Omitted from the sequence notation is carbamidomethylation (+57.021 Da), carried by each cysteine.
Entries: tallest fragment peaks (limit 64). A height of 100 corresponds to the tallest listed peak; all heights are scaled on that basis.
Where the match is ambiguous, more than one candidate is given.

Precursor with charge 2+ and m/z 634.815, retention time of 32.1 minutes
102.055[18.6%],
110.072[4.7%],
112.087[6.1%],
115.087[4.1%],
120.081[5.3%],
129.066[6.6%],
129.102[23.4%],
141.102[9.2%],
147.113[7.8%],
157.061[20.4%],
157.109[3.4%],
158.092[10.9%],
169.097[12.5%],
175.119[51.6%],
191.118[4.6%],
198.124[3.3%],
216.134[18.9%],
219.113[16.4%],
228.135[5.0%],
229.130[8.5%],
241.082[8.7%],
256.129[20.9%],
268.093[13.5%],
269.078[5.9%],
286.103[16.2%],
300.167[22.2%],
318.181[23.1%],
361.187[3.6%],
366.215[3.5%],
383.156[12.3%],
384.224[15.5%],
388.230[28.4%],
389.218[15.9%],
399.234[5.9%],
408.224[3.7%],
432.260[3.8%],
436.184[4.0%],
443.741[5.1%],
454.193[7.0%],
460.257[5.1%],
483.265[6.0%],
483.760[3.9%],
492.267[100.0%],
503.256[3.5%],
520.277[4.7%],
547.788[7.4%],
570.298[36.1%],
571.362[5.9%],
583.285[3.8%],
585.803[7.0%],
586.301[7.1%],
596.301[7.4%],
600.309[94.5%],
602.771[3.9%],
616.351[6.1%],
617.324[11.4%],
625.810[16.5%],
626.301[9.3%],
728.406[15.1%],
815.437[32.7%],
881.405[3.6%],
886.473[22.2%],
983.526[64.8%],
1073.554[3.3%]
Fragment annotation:
102.055: Imm-E
112.087: Imm-R-NH3
129.066: a1
141.102: int(PA-CO)
157.061: b1
157.109: y1-H2O
158.092: y1-NH3
169.097: int(PA)
175.119: y1
198.124: int(SK-H2O)
216.134: int(SK)
256.129: int(PAS)
268.093: b2-H2O
269.078: b2-NH3
286.103: b2
383.156: b3
384.224: int(PASK)
388.230: y3
408.224: y7++
436.184: b4-H2O
443.741: y8++
454.193: b4
483.265: y9-H2O++
492.267: y9++
503.256: y4
547.788: y10-H2O++
583.285: y5-NH3
596.301: int(PASKPD)
600.309: y5
625.810: precursor-H2O++
626.301: precursor-NH3++
728.406: y6
815.437: y7
881.405: b8
886.473: y8
983.526: y9
Top hit: (fo)-QEPASKPDVNR
How sure: 85%
Alternative assignments: -
Mods: formylation on the N-terminus
Chemical formula: C52H85N17O20
Share of listed intensity explained: 72%
Bond coverage: 9 of 10
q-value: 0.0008
Measured neutral mass: 1267.615 Da

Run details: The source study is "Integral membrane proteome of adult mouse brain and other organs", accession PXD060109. The sample was sourced from Mus musculus. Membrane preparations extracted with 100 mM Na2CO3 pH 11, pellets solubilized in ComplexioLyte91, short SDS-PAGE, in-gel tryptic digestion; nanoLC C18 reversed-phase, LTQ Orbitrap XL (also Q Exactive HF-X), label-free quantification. The sample: genotype: wild type; material: forebrain; extract: integral membrane fraction (carbonate-extracted); time: adult. The protein sample was treated with trypsin for digestion.